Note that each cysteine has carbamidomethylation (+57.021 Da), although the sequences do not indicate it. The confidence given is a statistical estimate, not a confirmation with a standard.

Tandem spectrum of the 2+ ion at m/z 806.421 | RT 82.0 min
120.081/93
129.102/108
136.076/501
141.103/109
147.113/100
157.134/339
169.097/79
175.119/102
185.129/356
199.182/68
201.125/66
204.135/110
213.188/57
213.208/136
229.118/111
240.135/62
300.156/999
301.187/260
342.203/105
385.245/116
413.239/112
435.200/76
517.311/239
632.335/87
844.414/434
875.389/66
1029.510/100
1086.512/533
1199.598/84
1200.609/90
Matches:
  ALDLLGGQPDDATLGR (confidence 0.99)
Theoretical neutral mass: 1610.8264 Da | Bonds covered: 9 of 15 | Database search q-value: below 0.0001 | Measured neutral mass: 1610.827 Da | Stretches of unproven order: A1-L2, G7-Q8, P9-D10, A12-G15
Ion assignments:
120.081/93 n/a
129.102/108 n/a
136.076/501 n/a
141.103/109 n/a
147.113/100 n/a
157.134/339 a2
169.097/79 n/a
175.119/102 y1
185.129/356 b2
199.182/68 n/a
201.125/66 LD-CO internal
204.135/110 n/a
213.188/57 n/a
213.208/136 n/a
229.118/111 LD internal
240.135/62 n/a
300.156/999 b3
301.187/260 n/a
342.203/105 LDL internal
385.245/116 a4
413.239/112 b4
435.200/76 n/a
517.311/239 y5
632.335/87 y6
844.414/434 y8
875.389/66 n/a
1029.510/100 y10
1086.512/533 y11
1199.598/84 y12
1200.609/90 y12 13C

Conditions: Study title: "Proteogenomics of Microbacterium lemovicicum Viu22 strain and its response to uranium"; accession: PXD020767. Sample source (organism): Microbacterium sp. LEw-1055. The sample: strain: Viu22. Cleaved with trypsin. The mass spectrometer was Q Exactive HF.